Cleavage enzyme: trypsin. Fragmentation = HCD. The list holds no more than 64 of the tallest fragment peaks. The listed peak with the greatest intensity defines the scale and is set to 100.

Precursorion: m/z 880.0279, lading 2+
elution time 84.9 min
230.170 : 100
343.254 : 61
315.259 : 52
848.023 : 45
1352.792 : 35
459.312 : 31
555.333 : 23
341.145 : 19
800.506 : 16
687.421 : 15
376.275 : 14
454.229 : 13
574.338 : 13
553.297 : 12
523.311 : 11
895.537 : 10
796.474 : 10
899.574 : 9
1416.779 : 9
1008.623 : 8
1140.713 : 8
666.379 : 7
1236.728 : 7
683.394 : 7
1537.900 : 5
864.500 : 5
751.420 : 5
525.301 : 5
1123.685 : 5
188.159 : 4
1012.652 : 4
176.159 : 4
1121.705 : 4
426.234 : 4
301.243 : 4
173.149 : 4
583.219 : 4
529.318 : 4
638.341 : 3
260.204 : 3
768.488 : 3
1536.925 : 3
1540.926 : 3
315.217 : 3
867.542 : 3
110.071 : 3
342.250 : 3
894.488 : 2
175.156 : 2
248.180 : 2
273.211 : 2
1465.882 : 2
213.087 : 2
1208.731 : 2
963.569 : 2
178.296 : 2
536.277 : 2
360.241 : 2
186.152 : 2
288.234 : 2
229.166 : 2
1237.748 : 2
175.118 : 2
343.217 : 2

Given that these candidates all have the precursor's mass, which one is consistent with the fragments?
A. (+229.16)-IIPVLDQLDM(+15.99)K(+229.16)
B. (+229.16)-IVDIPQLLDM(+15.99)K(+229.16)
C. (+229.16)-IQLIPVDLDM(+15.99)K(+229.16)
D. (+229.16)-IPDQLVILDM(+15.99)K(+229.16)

Choice D ((+229.16)-IPDQLVILDM(+15.99)K(+229.16)).

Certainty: firm, 99%
Peaks accounted for: cleaved tag (230.170), b1 (343.254), a1 (315.259), precursor-CH4SO++ (848.023), y10-CH4SO (1352.792), y2-CH4SO (459.312), b3 (555.333), PDQ internal (341.145), y5-CH4SO (800.506), y4-CH4SO (687.421), y1 (376.275), PDQL internal (454.229), y3-CH4SO (574.338), PDQLV internal (553.297), y2 (523.311), b6 (895.537), b5 (796.474), y6-CH4SO (899.574), y10 (1416.779), b7 (1008.623), y8-CH4SO (1140.713), PDQLVI internal (666.379), b9 (1236.728), b4 (683.394), y5 (864.500), y4 (751.420), y7-CH4SO (1012.652), b8 (1121.705), y3 (638.341), a6 (867.542), y6 (963.569)